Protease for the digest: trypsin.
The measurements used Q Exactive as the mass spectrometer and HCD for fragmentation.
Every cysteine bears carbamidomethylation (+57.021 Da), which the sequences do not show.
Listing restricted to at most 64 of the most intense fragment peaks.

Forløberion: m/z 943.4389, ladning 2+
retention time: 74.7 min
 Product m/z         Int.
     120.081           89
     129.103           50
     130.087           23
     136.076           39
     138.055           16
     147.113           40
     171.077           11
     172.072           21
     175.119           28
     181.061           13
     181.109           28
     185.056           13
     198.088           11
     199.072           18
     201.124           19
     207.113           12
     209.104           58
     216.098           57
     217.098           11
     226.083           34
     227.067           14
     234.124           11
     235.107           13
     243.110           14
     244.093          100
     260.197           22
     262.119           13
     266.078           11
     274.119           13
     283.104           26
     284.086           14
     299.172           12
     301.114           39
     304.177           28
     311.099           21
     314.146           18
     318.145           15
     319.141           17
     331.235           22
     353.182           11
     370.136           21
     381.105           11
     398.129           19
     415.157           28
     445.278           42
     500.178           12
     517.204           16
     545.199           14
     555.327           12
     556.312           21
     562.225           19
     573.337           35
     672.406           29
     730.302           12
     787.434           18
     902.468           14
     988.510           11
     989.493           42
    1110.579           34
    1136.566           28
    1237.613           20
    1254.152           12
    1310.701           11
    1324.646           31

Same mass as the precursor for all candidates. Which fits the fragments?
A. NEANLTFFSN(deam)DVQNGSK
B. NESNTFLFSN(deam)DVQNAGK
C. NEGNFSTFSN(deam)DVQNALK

Pick C, NEGNFSTFSN(deam)DVQNALK. Ion types: b and y; matched: 2 for A, 2 for B and 16 for C.

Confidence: fairly high, 90%
Peak assignments: 244.093 (b2+); 120.081 (immonium F); 216.098 (a2+); 129.103 (y1-H2O+); 445.278 (y4+); 989.493 (y9+); 147.113 (y1+); 301.114 (b3+); 573.337 (y5+); 226.083 (b2-H2O+); 1324.646 (y12+); 672.406 (y6+); 415.157 (b4+); 1136.566 (y10+); 283.104 (b3-H2O+); 130.087 (y1-NH3+); 260.197 (y2+); 331.235 (y3+); 172.072 (internal-GN); 556.312 (y5-NH3+); 1237.613 (y11+); 398.129 (b4-NH3+); 562.225 (b5+); 314.146 (internal-QNA); 787.434 (y7+); 319.141 (internal-GNF); 227.067 (b2-NH3+); 545.199 (b5-NH3+); 902.468 (y8+); 284.086 (b3-NH3+); 243.110 (internal-QN); 262.119 (internal-NF); 235.107 (internal-FS); 299.172 (internal-NAL); 207.113 (internal-FS-CO); 217.098 (internal-FS-H2O); 234.124 (internal-NF-CO)